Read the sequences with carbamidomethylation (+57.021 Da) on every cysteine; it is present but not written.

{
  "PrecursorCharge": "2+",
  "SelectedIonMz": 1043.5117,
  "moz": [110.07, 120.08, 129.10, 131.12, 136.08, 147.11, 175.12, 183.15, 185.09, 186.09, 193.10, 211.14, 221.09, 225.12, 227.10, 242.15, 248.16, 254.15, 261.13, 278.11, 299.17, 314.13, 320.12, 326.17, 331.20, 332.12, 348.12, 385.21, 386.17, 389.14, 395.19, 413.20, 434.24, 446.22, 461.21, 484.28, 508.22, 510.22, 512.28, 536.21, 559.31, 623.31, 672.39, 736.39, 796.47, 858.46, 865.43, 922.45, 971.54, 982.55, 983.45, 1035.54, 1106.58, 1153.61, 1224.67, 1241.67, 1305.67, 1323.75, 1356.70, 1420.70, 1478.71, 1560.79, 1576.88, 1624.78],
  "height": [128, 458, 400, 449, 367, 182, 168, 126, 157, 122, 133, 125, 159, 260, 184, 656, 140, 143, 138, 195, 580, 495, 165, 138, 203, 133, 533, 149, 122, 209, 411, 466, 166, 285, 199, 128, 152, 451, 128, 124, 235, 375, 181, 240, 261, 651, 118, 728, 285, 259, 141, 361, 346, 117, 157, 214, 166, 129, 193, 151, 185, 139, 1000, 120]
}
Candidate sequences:
#1 LQGYGFDAQAIGEIIDM[Oxidation]TK (confidence 0.99)
Calculated monoisotopic mass: 2085.0089 Da | Bonds covered: 15 of 18 | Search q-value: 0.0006 | Neutral mass: 2085.009 Da | Order not fixed by the main ion series: L1-Q2, G5-F6, A8-Q9
Peak annotations:
mz,ion
120.08,F immonium
129.10,y1-H2O
136.08,Y immonium
147.11,y1
225.12,b2-NH3
242.15,b2
248.16,y2
278.11,internal GYG
299.17,b3
320.12,internal GFD
331.20,y3-CH4SO
386.17,internal DAQA
395.19,y3
446.22,y4-CH4SO
510.22,y4
559.31,y5-CH4SO
623.31,y5
672.39,y6-CH4SO
736.39,y6
858.46,y8-CH4SO
865.43,y7
922.45,y8
971.54,y9-CH4SO
1035.54,y9
1106.58,y10
1241.67,y12-CH4SO
1305.67,y12
1356.70,y13-CH4SO
1420.70,y13
1560.79,y15-CH4SO
1624.78,y15

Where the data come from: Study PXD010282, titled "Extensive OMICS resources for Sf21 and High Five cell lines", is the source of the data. The study's record names Spodoptera frugiperda and Trichoplusia ni. Proteolysis: trypsin. Fragment m/z values are singly charged equivalents where a charge could be assigned, and as recorded otherwise.